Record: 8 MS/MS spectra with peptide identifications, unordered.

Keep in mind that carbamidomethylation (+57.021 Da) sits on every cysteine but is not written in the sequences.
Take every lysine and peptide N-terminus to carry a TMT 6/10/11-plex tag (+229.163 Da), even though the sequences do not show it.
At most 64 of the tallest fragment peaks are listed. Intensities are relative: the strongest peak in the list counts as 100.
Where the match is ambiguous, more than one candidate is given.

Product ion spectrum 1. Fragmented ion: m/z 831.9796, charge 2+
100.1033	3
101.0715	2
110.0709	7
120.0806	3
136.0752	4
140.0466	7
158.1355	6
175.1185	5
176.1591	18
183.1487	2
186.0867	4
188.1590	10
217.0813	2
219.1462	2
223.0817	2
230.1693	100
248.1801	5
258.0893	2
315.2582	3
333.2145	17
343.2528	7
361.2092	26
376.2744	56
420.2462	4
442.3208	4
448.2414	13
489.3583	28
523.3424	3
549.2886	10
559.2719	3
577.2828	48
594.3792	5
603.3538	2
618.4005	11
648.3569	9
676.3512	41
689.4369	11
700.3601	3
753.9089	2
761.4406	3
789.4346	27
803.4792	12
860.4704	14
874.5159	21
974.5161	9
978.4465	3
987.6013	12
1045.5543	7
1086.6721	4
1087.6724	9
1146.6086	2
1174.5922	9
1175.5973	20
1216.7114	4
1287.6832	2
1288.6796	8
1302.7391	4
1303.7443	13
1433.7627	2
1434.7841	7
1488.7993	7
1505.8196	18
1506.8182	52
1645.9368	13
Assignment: MSEVIANAEIK (prob. 99%)
PTMs: only the fixed ones; Matched intensity: 65%; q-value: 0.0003
What each peak is:
100.1033	3	?
101.0715	2	?
110.0709	7	?
120.0806	3	?
136.0752	4	?
140.0466	7	?
158.1355	6	?
175.1185	5	?
176.1591	18	?
183.1487	2	?
186.0867	4	internal AN
188.1590	10	?
217.0813	2	internal SE
219.1462	2	?
223.0817	2	?
230.1693	100	tag ion
248.1801	5	?
258.0893	2	?
315.2582	3	?
333.2145	17	a1
343.2528	7	?
361.2092	26	b1
376.2744	56	y1
420.2462	4	a2
442.3208	4	?
448.2414	13	b2
489.3583	28	y2
523.3424	3	?
549.2886	10	a3
559.2719	3	b3-H2O
577.2828	48	b3
594.3792	5	?
603.3538	2	?
618.4005	11	y3
648.3569	9	a4
676.3512	41	b4
689.4369	11	y4
700.3601	3	?
753.9089	2	?
761.4406	3	a5
789.4346	27	b5
803.4792	12	y5
860.4704	14	b6
874.5159	21	y6
974.5161	9	b7
978.4465	3	?
987.6013	12	y7
1045.5543	7	b8
1086.6721	4	y8
1087.6724	9	?
1146.6086	2	?
1174.5922	9	b9
1175.5973	20	?
1216.7114	4	?
1287.6832	2	b10
1288.6796	8	?
1302.7391	4	y10
1303.7443	13	?
1433.7627	2	?
1434.7841	7	?
1488.7993	7	?
1505.8196	18	?
1506.8182	52	?
1645.9368	13	?

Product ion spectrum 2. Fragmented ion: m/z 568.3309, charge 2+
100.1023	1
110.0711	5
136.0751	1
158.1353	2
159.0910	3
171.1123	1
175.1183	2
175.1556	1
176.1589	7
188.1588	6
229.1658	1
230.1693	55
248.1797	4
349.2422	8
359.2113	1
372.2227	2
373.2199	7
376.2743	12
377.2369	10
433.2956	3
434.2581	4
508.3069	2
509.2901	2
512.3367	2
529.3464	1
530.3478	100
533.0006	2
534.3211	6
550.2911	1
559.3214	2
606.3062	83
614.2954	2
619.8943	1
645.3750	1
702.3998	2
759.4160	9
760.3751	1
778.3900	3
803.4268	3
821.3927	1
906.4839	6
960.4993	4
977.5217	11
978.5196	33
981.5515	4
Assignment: FGGDPGK (prob. 99%)
PTMs: only the fixed ones; Matched intensity: 70%; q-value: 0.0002
What each peak is:
100.1023	1	?
110.0711	5	?
136.0751	1	?
158.1353	2	?
159.0910	3	?
171.1123	1	?
175.1183	2	?
175.1556	1	?
176.1589	7	?
188.1588	6	?
229.1658	1	?
230.1693	55	tag ion
248.1797	4	?
349.2422	8	a1
359.2113	1	?
372.2227	2	?
373.2199	7	?
376.2743	12	y1
377.2369	10	b1
433.2956	3	y2
434.2581	4	b2
508.3069	2	?
509.2901	2	?
512.3367	2	y3-H2O
529.3464	1	?
530.3478	100	y3
533.0006	2	?
534.3211	6	?
550.2911	1	?
559.3214	2	precursor-H2O^2
606.3062	83	b4
614.2954	2	?
619.8943	1	?
645.3750	1	y4
702.3998	2	y5
759.4160	9	y6
760.3751	1	b6
778.3900	3	?
803.4268	3	?
821.3927	1	?
906.4839	6	?
960.4993	4	?
977.5217	11	?
978.5196	33	?
981.5515	4	?

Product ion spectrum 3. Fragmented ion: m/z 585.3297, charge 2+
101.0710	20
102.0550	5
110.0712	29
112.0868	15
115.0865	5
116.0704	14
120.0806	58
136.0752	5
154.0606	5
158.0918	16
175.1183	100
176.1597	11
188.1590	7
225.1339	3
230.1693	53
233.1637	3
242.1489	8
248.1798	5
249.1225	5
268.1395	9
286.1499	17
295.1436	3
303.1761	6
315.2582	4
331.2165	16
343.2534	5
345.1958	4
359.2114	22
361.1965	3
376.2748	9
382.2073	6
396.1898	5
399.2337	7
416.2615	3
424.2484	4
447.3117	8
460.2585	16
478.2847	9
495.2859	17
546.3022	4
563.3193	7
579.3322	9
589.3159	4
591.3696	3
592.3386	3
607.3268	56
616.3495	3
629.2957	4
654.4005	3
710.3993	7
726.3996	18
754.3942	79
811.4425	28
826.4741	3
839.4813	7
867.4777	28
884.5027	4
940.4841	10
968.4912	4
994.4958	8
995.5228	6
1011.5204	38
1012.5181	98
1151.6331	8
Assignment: ETFFLQR (prob. 99%)
PTMs: only the fixed ones; Matched intensity: 63%; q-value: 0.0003
What each peak is:
101.0710	20	Q immonium
102.0550	5	E immonium
110.0712	29	?
112.0868	15	R-NH3 immonium
115.0865	5	?
116.0704	14	?
120.0806	58	F immonium
136.0752	5	?
154.0606	5	?
158.0918	16	y1-NH3
175.1183	100	y1
176.1597	11	?
188.1590	7	?
225.1339	3	?
230.1693	53	tag ion
233.1637	3	?
242.1489	8	internal LQ
248.1798	5	?
249.1225	5	internal TF
268.1395	9	?
286.1499	17	y2-NH3
295.1436	3	internal FF
303.1761	6	y2
315.2582	4	?
331.2165	16	a1
343.2534	5	?
345.1958	4	?
359.2114	22	b1
361.1965	3	?
376.2748	9	?
382.2073	6	?
396.1898	5	internal TFF
399.2337	7	y3-NH3
416.2615	3	y3
424.2484	4	?
447.3117	8	?
460.2585	16	b2
478.2847	9	?
495.2859	17	?
546.3022	4	y4-NH3
563.3193	7	?
579.3322	9	a3
589.3159	4	b3-H2O
591.3696	3	?
592.3386	3	?
607.3268	56	b3
616.3495	3	?
629.2957	4	?
654.4005	3	?
710.3993	7	y5
726.3996	18	a4
754.3942	79	b4
811.4425	28	y6
826.4741	3	?
839.4813	7	a5
867.4777	28	b5
884.5027	4	?
940.4841	10	?
968.4912	4	?
994.4958	8	?
995.5228	6	?
1011.5204	38	?
1012.5181	98	?
1151.6331	8	?

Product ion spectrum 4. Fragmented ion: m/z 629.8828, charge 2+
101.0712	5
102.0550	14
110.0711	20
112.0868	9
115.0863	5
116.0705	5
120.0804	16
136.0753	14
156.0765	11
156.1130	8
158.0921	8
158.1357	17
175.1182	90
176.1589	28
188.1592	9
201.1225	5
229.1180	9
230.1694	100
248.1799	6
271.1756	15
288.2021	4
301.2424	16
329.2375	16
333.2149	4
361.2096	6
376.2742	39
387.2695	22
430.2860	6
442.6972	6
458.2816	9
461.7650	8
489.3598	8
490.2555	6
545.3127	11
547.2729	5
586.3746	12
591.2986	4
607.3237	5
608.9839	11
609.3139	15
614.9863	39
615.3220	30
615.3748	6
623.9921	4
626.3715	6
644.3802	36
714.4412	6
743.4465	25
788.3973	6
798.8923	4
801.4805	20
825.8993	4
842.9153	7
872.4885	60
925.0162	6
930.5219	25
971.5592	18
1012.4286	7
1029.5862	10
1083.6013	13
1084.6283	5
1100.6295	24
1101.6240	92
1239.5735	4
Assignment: VESVVEVLR (prob. 99%)
PTMs: only the fixed ones; Matched intensity: 49%; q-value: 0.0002
What each peak is:
101.0712	5	?
102.0550	14	E immonium
110.0711	20	?
112.0868	9	R-NH3 immonium
115.0863	5	?
116.0705	5	?
120.0804	16	?
136.0753	14	?
156.0765	11	?
156.1130	8	?
158.0921	8	y1-NH3
158.1357	17	?
175.1182	90	y1
176.1589	28	?
188.1592	9	?
201.1225	5	?
229.1180	9	?
230.1694	100	tag ion
248.1799	6	?
271.1756	15	y2-NH3
288.2021	4	y2
301.2424	16	a1
329.2375	16	b1
333.2149	4	?
361.2096	6	?
376.2742	39	?
387.2695	22	y3
430.2860	6	a2
442.6972	6	?
458.2816	9	b2
461.7650	8	?
489.3598	8	?
490.2555	6	?
545.3127	11	b3
547.2729	5	?
586.3746	12	?
591.2986	4	?
607.3237	5	?
608.9839	11	?
609.3139	15	?
614.9863	39	?
615.3220	30	?
615.3748	6	y5
623.9921	4	?
626.3715	6	b4-H2O
644.3802	36	b4
714.4412	6	y6
743.4465	25	b5
788.3973	6	?
798.8923	4	?
801.4805	20	y7
825.8993	4	?
842.9153	7	?
872.4885	60	b6
925.0162	6	?
930.5219	25	y8
971.5592	18	b7
1012.4286	7	?
1029.5862	10	?
1083.6013	13	?
1084.6283	5	?
1100.6295	24	?
1101.6240	92	?
1239.5735	4	?

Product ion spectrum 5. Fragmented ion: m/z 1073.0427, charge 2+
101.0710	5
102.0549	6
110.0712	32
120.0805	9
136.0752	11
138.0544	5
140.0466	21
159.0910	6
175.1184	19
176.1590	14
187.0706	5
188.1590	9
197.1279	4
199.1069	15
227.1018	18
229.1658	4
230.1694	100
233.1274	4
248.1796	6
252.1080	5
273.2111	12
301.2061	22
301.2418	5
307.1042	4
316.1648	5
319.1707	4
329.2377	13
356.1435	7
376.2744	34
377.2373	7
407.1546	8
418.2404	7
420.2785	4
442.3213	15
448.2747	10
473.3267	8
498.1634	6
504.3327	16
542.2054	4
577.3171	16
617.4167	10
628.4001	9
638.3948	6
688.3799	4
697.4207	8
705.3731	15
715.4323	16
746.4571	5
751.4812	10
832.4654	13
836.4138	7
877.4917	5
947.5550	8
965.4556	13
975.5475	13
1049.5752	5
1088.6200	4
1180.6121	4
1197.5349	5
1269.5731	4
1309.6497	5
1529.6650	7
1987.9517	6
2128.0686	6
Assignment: AFEQMEMTAMELQK (prob. 99%)
PTMs: only the fixed ones; Matched intensity: 45%; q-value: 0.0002
What each peak is:
101.0710	5	Q immonium
102.0549	6	E immonium
110.0712	32	?
120.0805	9	F immonium
136.0752	11	?
138.0544	5	?
140.0466	21	?
159.0910	6	?
175.1184	19	?
176.1590	14	?
187.0706	5	?
188.1590	9	?
197.1279	4	?
199.1069	15	?
227.1018	18	?
229.1658	4	?
230.1694	100	tag ion
233.1274	4	?
248.1796	6	?
252.1080	5	?
273.2111	12	a1
301.2061	22	b1
301.2418	5	?
307.1042	4	?
316.1648	5	?
319.1707	4	?
329.2377	13	?
356.1435	7	?
376.2744	34	y1
377.2373	7	?
407.1546	8	?
418.2404	7	?
420.2785	4	a2
442.3213	15	?
448.2747	10	b2
473.3267	8	?
498.1634	6	?
504.3327	16	y2
542.2054	4	?
577.3171	16	b3
617.4167	10	y3
628.4001	9	?
638.3948	6	?
688.3799	4	?
697.4207	8	?
705.3731	15	b4
715.4323	16	?
746.4571	5	y4
751.4812	10	?
832.4654	13	?
836.4138	7	b5
877.4917	5	y5
947.5550	8	?
965.4556	13	b6
975.5475	13	?
1049.5752	5	y7
1088.6200	4	?
1180.6121	4	y8
1197.5349	5	b8
1269.5731	4	?
1309.6497	5	y9
1529.6650	7	?
1987.9517	6	?
2128.0686	6	?

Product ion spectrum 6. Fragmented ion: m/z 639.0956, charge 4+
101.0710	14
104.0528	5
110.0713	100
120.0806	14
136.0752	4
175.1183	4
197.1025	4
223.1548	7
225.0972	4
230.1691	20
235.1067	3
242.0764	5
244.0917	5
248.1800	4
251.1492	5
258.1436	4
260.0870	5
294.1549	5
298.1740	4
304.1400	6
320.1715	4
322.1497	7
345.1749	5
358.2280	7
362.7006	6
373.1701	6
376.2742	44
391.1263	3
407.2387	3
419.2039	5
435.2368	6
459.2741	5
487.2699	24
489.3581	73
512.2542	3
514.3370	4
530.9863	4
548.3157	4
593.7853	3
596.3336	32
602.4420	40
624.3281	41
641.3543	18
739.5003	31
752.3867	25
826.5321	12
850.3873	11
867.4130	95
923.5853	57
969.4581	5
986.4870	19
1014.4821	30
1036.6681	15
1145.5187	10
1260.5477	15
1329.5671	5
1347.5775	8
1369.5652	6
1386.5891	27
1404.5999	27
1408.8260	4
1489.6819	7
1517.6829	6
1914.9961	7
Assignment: QEHQDFMDSGILPSHIIK (prob. 99%)
PTMs: only the fixed ones; Matched intensity: 91%; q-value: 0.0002
What each peak is:
101.0710	14	Q immonium
104.0528	5	M immonium
110.0713	100	H immonium
120.0806	14	F immonium
136.0752	4	?
175.1183	4	?
197.1025	4	internal SH-CO
223.1548	7	internal HI-CO
225.0972	4	internal SH
230.1691	20	tag ion
235.1067	3	?
242.0764	5	internal DSG-H2O
244.0917	5	internal QD
248.1800	4	?
251.1492	5	internal HI
258.1436	4	internal SGI
260.0870	5	internal DSG
294.1549	5	?
298.1740	4	internal LPS
304.1400	6	internal PSH-H2O
320.1715	4	?
322.1497	7	internal PSH
345.1749	5	?
358.2280	7	b1
362.7006	6	?
373.1701	6	internal DSGI
376.2742	44	y1
391.1263	3	internal MDSG
407.2387	3	?
419.2039	5	?
435.2368	6	internal LPSH
459.2741	5	a2
487.2699	24	b2
489.3581	73	y2
512.2542	3	?
514.3370	4	?
530.9863	4	?
548.3157	4	internal PSHII
593.7853	3	?
596.3336	32	a3
602.4420	40	y3
624.3281	41	b3
641.3543	18	?
739.5003	31	y4
752.3867	25	b4
826.5321	12	y5
850.3873	11	b5-NH3
867.4130	95	b5
923.5853	57	y6
969.4581	5	?
986.4870	19	a6
1014.4821	30	b6
1036.6681	15	y7
1145.5187	10	b7
1260.5477	15	b8
1329.5671	5	b9-H2O
1347.5775	8	b9
1369.5652	6	?
1386.5891	27	b10-H2O
1404.5999	27	b10
1408.8260	4	y11
1489.6819	7	a11
1517.6829	6	b11
1914.9961	7	?

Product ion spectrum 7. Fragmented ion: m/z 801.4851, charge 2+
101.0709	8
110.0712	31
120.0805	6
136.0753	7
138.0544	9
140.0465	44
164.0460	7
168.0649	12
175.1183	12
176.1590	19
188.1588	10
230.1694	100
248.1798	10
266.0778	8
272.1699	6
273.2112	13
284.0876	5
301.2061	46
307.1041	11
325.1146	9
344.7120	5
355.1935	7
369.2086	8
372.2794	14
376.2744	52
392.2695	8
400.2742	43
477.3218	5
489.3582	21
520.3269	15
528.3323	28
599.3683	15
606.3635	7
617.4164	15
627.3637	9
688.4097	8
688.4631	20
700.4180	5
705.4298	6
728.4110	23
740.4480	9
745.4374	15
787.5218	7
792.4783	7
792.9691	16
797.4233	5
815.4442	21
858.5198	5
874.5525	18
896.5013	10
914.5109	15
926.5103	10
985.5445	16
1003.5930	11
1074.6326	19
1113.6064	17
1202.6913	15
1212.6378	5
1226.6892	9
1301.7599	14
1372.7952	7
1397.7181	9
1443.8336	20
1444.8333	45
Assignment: AVQAESVAQLK (prob. 99%)
PTMs: only the fixed ones; Matched intensity: 57%; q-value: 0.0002
What each peak is:
101.0709	8	Q immonium
110.0712	31	?
120.0805	6	?
136.0753	7	?
138.0544	9	?
140.0465	44	?
164.0460	7	?
168.0649	12	?
175.1183	12	?
176.1590	19	?
188.1588	10	?
230.1694	100	tag ion
248.1798	10	?
266.0778	8	?
272.1699	6	?
273.2112	13	a1
284.0876	5	?
301.2061	46	b1
307.1041	11	?
325.1146	9	?
344.7120	5	?
355.1935	7	?
369.2086	8	?
372.2794	14	a2
376.2744	52	y1
392.2695	8	?
400.2742	43	b2
477.3218	5	?
489.3582	21	y2
520.3269	15	?
528.3323	28	b3
599.3683	15	b4
606.3635	7	?
617.4164	15	y3
627.3637	9	?
688.4097	8	?
688.4631	20	?
700.4180	5	a5
705.4298	6	?
728.4110	23	b5
740.4480	9	?
745.4374	15	?
787.5218	7	y5
792.4783	7	precursor-H2O^2
792.9691	16	precursor-NH3^2
797.4233	5	?
815.4442	21	b6
858.5198	5	?
874.5525	18	y6
896.5013	10	b7-H2O
914.5109	15	b7
926.5103	10	?
985.5445	16	b8
1003.5930	11	y7
1074.6326	19	y8
1113.6064	17	b9
1202.6913	15	y9
1212.6378	5	?
1226.6892	9	b10
1301.7599	14	y10
1372.7952	7	?
1397.7181	9	?
1443.8336	20	?
1444.8333	45	?

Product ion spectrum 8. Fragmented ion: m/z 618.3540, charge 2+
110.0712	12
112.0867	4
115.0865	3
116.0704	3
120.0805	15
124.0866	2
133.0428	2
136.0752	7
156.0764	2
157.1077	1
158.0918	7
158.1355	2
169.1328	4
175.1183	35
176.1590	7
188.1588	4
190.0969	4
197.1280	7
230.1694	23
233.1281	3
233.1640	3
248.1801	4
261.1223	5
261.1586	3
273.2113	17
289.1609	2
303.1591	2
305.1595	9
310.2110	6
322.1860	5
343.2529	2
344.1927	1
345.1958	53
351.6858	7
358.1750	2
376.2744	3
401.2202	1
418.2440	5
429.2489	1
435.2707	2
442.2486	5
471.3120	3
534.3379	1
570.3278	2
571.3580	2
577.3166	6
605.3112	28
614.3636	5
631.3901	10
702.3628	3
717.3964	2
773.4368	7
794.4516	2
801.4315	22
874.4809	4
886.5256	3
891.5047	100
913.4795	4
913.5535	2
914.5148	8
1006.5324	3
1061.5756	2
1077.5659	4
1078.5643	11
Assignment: DPYPVLFR (prob. 99%)
PTMs: only the fixed ones; Matched intensity: 78%; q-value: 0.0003
What each peak is:
110.0712	12	?
112.0867	4	R-NH3 immonium
115.0865	3	?
116.0704	3	?
120.0805	15	F immonium
124.0866	2	?
133.0428	2	?
136.0752	7	Y immonium
156.0764	2	?
157.1077	1	y1-H2O
158.0918	7	y1-NH3
158.1355	2	?
169.1328	4	internal PV-CO
175.1183	35	y1
176.1590	7	?
188.1588	4	?
190.0969	4	?
197.1280	7	internal PV
230.1694	23	tag ion
233.1281	3	internal PY-CO
233.1640	3	internal LF-CO
248.1801	4	?
261.1223	5	internal PY
261.1586	3	internal LF
273.2113	17	?
289.1609	2	?
303.1591	2	?
305.1595	9	y2-NH3
310.2110	6	internal PVL
322.1860	5	y2
343.2529	2	?
344.1927	1	?
345.1958	53	b1
351.6858	7	?
358.1750	2	internal PYP
376.2744	3	?
401.2202	1	?
418.2440	5	y3-NH3
429.2489	1	?
435.2707	2	y3
442.2486	5	b2
471.3120	3	?
534.3379	1	y4
570.3278	2	internal PYPVL
571.3580	2	?
577.3166	6	a3
605.3112	28	b3
614.3636	5	y5-NH3
631.3901	10	y5
702.3628	3	b4
717.3964	2	internal PYPVLF
773.4368	7	a5
794.4516	2	y6
801.4315	22	b5
874.4809	4	y7-NH3
886.5256	3	a6
891.5047	100	y7
913.4795	4	?
913.5535	2	?
914.5148	8	b6
1006.5324	3	?
1061.5756	2	b7
1077.5659	4	?
1078.5643	11	?

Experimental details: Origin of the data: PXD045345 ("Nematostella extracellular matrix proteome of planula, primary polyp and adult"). This one is from Nematostella vectensis. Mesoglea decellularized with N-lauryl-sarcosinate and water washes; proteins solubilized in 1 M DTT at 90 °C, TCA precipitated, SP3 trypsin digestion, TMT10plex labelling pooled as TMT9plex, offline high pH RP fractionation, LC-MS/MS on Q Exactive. Enzymatic digestion was performed using trypsin. Data were collected on Q Exactive.